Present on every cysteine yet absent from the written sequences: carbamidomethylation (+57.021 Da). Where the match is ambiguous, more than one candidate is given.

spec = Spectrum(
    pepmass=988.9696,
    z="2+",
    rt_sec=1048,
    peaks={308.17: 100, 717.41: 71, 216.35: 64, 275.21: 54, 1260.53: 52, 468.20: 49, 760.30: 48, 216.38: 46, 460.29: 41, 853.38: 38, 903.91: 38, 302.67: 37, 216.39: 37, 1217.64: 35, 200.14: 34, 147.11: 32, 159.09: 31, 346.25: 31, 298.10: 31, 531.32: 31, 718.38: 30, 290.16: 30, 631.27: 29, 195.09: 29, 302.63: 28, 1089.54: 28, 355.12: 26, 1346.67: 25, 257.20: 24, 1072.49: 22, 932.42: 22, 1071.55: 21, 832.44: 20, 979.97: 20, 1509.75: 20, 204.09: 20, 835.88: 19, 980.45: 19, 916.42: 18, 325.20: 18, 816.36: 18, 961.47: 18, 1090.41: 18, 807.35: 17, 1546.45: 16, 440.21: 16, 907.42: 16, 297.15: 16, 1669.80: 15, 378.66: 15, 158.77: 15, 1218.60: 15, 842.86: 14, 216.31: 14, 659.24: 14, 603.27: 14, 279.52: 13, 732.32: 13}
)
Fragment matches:
147.11 → y1
159.09 → imm(W)
195.09 → GH internal
200.14 → AK internal
257.20 → y2-18
275.21 → y2
290.16 → b3-18
298.10 → HC internal
308.17 → b3
346.25 → y3
355.12 → GHC internal
460.29 → y4
468.20 → b4
531.32 → y5
603.27 → a5
631.27 → b5
717.41 → y6
732.32 → a6
760.30 → b6
807.35 → b13-18^2
816.36 → b13^2
832.44 → y7
842.86 → b14-18^2
903.91 → y14^2
907.42 → b15-17^2
932.42 → y15^2
961.47 → y8
979.97 → precursor-18^2
980.45 → precursor-17^2
1072.49 → y9-17
1089.54 → y9
1217.64 → y10
1260.53 → b10
1346.67 → y11
1509.75 → y12
Best hit: IGHCYEKQEDWANAKK
Reliability: 99%
Formula: C86H129N25O27S
Cleavages seen: 15 of 15
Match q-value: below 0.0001
Protein match: Stress-induced-phosphoprotein 1 (EmuJ_000264900, A0A087W2F4)
Protein's organism: Echinococcus multilocularis
Neutral mass: 1975.925 Da
Order not fixed by the main ion series: none

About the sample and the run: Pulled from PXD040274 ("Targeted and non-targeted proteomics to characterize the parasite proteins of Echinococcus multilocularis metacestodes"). This sample is of Echinococcus multilocularis origin. Sample conditions: material: metacestode vesicle tissue; method: nanoLC C18, Q Exactive, data-dependent label-free. Protease: trypsin. Fragmentation was carried out by HCD.